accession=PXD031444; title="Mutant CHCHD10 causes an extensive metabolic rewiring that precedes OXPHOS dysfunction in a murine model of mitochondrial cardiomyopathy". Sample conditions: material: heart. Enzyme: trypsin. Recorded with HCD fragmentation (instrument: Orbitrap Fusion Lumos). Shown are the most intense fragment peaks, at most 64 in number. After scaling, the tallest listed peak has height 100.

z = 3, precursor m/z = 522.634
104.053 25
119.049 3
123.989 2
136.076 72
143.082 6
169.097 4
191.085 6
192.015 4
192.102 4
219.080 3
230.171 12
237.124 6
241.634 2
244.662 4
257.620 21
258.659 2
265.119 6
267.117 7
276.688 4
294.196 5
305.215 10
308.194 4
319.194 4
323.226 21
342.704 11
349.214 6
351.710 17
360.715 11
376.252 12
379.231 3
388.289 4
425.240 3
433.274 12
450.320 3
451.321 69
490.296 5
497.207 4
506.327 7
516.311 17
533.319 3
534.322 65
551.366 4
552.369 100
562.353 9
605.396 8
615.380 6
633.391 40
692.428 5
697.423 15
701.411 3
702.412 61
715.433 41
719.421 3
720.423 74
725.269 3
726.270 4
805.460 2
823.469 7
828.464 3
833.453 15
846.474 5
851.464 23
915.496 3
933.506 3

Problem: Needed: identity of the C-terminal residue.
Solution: Lysine (K).

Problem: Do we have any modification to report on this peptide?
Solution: Yes, namely a TMTpro tag on the N-terminus and a TMTpro tag on K9.

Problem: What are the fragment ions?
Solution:
552.37 y2
720.42 b5
136.08 immonium Y
451.32 y1
534.32 b3
702.41 b5-H2O
715.43 y3
633.39 b4
104.05 immonium M
851.46 b6
516.31 b3-H2O
833.45 b6-H2O
697.42 y3-H2O
433.27 b2
376.25 b1
305.22 intact tag
605.40 a4
823.47 a6
506.33 a3
191.09 int(SM-CO)
349.21 y3-H2O^2+
615.38 b4-H2O
237.12 int(YT-CO)
265.12 int(YT)
846.47 y4
692.43 a5
276.69 y2^2+
219.08 int(SM)
933.51 y5
828.46 y4-H2O
915.50 y5-H2O

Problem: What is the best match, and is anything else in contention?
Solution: (+304.21)-AGTVSMYTK(+304.21), firm, 99%